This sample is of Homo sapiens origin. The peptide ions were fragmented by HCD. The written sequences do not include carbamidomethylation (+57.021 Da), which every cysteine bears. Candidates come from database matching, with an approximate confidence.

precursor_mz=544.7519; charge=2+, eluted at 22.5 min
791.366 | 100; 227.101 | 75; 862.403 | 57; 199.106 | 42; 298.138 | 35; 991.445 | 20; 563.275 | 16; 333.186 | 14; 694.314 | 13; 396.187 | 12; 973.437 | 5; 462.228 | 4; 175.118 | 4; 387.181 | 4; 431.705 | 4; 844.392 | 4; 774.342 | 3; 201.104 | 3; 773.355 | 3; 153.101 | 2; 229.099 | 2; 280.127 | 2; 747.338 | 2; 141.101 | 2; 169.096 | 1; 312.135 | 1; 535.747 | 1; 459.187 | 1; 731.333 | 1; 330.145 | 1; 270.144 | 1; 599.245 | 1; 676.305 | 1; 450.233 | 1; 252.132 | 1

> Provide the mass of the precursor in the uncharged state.
In daltons, 1087.489, from (m/z − 1.00728) × 2.

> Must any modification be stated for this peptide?
No, nothing to report.

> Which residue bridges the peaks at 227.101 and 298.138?
With a residue mass of 71.037, alanine (A) matches the gap of 71.037.

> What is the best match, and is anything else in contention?
PEAPMTEGTR
ID confidence: confident
Not ruled out: n/a

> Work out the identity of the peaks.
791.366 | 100 y7; 227.101 | 75 b2; 862.403 | 57 y8; 199.106 | 42 a2; 298.138 | 35 b3; 991.445 | 20 y9; 563.275 | 16 y5; 333.186 | 14 y3; 694.314 | 13 y6; 396.187 | 12 y7^2+; 973.437 | 5 y9-H2O; 462.228 | 4 y4; 175.118 | 4 y1; 387.181 | 4 y7-H2O^2+; 431.705 | 4 y8^2+; 844.392 | 4 y8-H2O; 774.342 | 3 y7-NH3; 201.104 | 3 int PM-CO; 773.355 | 3 y7-H2O; 153.101 | 2 n/a; 229.099 | 2 int PM; 280.127 | 2 b3-H2O; 747.338 | 2 n/a; 141.101 | 2 int AP-CO; 169.096 | 1 int AP; 312.135 | 1 int PMT-H2O; 535.747 | 1 p-H2O^2+; 459.187 | 1 int PMTE; 731.333 | 1 n/a; 330.145 | 1 int PMT; 270.144 | 1 a3; 599.245 | 1 n/a; 676.305 | 1 y6-H2O; 450.233 | 1 n/a; 252.132 | 1 n/a

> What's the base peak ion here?
m/z 791.366, ion y7, the last 7 residues (PMTEGTR), charge 1+.

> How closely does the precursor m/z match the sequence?
Expected m/z 544.7557; deviation -6.9 ppm.